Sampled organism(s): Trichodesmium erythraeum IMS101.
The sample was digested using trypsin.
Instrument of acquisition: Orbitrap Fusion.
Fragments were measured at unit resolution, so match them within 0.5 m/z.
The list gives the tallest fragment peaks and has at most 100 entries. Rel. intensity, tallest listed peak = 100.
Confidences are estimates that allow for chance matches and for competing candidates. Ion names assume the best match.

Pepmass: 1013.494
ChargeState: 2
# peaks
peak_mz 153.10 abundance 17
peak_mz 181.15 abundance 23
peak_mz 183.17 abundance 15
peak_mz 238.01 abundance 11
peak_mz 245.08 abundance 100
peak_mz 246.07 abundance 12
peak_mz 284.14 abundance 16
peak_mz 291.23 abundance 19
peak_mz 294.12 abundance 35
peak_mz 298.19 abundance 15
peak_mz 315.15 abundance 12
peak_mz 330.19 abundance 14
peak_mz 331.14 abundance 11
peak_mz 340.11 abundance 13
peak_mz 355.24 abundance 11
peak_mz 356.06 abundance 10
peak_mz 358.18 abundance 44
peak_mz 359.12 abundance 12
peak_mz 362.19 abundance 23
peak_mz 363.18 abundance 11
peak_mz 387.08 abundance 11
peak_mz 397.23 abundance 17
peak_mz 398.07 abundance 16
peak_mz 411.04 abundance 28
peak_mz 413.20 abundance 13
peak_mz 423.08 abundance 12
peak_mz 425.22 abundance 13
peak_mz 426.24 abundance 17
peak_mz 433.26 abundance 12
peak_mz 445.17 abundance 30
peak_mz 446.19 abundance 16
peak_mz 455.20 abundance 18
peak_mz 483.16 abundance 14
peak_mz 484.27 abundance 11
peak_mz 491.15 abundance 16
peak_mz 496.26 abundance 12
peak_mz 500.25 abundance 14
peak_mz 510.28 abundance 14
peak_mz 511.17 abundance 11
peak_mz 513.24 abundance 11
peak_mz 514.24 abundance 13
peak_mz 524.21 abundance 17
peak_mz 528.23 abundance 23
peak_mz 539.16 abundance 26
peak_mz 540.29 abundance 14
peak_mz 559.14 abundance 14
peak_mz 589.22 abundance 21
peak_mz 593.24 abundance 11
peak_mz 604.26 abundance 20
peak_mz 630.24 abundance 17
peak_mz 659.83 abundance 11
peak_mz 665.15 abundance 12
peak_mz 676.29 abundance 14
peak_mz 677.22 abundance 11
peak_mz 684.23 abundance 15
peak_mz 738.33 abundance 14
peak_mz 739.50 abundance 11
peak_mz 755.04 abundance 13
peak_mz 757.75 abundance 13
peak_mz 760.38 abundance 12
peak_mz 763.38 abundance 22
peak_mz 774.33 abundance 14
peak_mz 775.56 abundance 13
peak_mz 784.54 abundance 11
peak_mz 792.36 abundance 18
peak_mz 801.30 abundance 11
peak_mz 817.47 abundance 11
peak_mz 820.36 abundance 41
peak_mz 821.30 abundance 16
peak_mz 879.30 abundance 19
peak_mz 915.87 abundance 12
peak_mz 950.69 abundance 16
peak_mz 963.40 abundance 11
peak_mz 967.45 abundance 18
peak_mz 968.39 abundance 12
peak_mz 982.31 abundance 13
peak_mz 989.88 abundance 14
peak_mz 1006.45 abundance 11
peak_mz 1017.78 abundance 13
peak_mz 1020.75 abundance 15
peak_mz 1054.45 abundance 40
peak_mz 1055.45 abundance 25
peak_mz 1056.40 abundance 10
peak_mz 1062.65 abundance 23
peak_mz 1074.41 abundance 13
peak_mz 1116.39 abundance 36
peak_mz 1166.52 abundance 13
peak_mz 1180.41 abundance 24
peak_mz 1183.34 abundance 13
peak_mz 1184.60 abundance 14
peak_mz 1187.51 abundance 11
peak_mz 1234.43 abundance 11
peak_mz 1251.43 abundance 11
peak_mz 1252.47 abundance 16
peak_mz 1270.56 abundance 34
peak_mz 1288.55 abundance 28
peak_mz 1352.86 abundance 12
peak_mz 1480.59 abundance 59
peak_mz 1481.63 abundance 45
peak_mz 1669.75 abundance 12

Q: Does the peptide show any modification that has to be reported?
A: Yes, it bears oxidation on M2.

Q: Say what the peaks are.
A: y(3) +SGK 291.23; y(4) +A 362.19; y(6) +NI 589.22; y(7) +S 676.29; y(8) +S 763.38; y(9) +G 820.36; y(10) +F 967.45; y(11) +S 1054.45; y(13) +SE 1270.56; y(15) +PL 1480.59; b(2) +PM[Oxidation] 245.08; b(3) +L 358.18; b(4) +S 445.17; y(12)-NH3 1166.52; b(3)-H2O 340.11; b(5)-H2O 528.23; b(7)-H2O 738.33; a(3) 330.19; b(3) 13C 359.12; y(9) 13C 821.30; y(10) 13C 968.39; y(11) 13C 1055.45; y(15) 13C 1481.63

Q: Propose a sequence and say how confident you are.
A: PM[Oxidation]LSTPLSESFGSSNIASGK, near certain, 98%

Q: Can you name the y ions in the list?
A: y3, y4, y6, y7, y8, y9, y10, y11, y13 and y15.

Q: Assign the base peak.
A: The peak at m/z 245.08 is assigned to b(2), which represents the first 2 residues (PM), charge 1+.

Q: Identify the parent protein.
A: S-layer-like region (Tery_1054, Q116Z9), residues 51 to 70.